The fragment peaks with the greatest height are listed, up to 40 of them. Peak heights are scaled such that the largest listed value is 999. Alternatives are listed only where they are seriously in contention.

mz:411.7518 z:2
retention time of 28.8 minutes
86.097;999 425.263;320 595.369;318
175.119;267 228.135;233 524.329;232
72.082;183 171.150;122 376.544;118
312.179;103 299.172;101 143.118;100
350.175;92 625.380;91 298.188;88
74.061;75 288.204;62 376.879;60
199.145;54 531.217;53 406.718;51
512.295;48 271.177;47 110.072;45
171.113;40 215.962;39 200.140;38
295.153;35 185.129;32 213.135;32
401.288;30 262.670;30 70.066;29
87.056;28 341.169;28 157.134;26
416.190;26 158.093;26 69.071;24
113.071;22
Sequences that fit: {"GGIAVIHR": "99%"}
Mods: none
Chemical formula: C36H63N13O9
Theoretical neutral mass: 821.4872 Da
Error: +2.3 ppm
Explained intensity: 76%
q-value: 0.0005
Neutral mass: 821.489 Da
Order not fixed by the main ion series: G1-I3
Ions assigned: 72.08 immonium V, 86.10 immonium L/I, 87.06 a_2, 110.07 immonium H, 143.12 int. GI-28, 157.13 int. IA-28, 158.09 y_1-17, 171.11 int. GI, 175.12 y_1, 185.13 int. IA, 200.14 a_3, 228.14 b_3, 262.67 y_4^2+, 271.18 a_4, 295.15 y_2-17, 298.19 y_5^2+, 299.17 b_4, 312.18 y_2, 425.26 y_3, 524.33 y_4, 595.37 y_5

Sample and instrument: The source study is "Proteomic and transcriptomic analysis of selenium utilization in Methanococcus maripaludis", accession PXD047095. The sample was taken from Methanococcus maripaludis. Experimental condition: strain: JJ (DSM 2067); genome: CP026606; material: cells; medium: McSe medium. Cleaved with trypsin. Fragment spectra were generated by HCD and measured on Q Exactive.